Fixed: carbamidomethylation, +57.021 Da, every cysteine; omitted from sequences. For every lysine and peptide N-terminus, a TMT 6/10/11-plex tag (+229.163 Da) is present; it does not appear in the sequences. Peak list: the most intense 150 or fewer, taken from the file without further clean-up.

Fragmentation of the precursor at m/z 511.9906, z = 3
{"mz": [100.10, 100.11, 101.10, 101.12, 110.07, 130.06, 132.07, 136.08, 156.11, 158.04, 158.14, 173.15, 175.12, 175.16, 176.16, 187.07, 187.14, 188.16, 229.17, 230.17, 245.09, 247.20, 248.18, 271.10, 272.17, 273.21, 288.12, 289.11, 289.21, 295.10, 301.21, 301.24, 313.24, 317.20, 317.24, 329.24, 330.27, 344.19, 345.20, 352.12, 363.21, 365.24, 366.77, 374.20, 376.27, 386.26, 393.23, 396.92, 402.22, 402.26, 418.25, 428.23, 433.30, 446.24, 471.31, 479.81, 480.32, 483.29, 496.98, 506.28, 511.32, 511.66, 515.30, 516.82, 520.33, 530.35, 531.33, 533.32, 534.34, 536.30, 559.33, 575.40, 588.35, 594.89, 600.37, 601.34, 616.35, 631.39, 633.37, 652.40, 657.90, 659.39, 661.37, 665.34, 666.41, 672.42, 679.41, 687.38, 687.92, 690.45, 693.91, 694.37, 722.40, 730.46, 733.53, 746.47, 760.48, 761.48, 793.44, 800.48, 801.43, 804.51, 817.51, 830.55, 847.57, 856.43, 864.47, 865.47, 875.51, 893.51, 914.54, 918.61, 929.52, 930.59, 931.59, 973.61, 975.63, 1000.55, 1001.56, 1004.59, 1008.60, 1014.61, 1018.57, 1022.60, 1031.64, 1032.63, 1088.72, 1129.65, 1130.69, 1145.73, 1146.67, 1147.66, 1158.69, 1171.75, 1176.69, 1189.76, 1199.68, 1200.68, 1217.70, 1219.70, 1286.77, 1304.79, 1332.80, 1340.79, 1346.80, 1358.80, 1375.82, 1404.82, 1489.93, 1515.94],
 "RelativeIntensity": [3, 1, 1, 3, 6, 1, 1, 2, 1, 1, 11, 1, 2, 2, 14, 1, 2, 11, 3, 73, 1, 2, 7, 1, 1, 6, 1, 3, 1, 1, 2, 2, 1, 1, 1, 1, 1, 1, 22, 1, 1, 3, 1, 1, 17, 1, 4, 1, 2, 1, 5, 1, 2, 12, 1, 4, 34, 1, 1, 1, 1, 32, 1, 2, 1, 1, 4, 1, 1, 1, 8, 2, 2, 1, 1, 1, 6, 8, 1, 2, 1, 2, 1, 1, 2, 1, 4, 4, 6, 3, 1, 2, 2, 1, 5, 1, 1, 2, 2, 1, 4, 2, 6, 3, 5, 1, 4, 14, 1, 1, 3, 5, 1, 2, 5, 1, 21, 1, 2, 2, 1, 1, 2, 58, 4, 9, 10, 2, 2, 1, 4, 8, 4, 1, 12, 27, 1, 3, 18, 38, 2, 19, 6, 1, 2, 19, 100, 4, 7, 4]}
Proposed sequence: DTIGANKK (prob. 99%)
PTMs: only the fixed ones; Elemental formula: C59[13C]12H123N14[15N]3O19; Error: +0.3 ppm; Intensity explained: 28%; Residues whose order the peaks leave open: none
Interpreted peaks: 230.17 is tag ion; 317.20 is a_1; 345.20 is b_1; 376.27 is y_1; 418.25 is a_2; 428.23 is b_2-H2O; 446.24 is b_2; 531.33 is a_3; 559.33 is b_3; 588.35 is a_4; 600.37 is internal GANK; 616.35 is b_4; 659.39 is a_5; 687.38 is b_5; 733.53 is y_2; 801.43 is b_6; 830.55 is y_3-NH3; 847.57 is y_3; 918.61 is y_4; 975.63 is y_5; 1088.72 is y_6; 1130.69 is a_7; 1158.69 is b_7; 1171.75 is y_7-H2O; 1189.76 is y_7

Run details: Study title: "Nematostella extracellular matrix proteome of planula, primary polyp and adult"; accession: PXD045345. The biological material was derived from Nematostella vectensis. Experimental condition: material: decellularized mesoglea (extracellular matrix). Protease: trypsin. The instrument in this experiment was Q Exactive.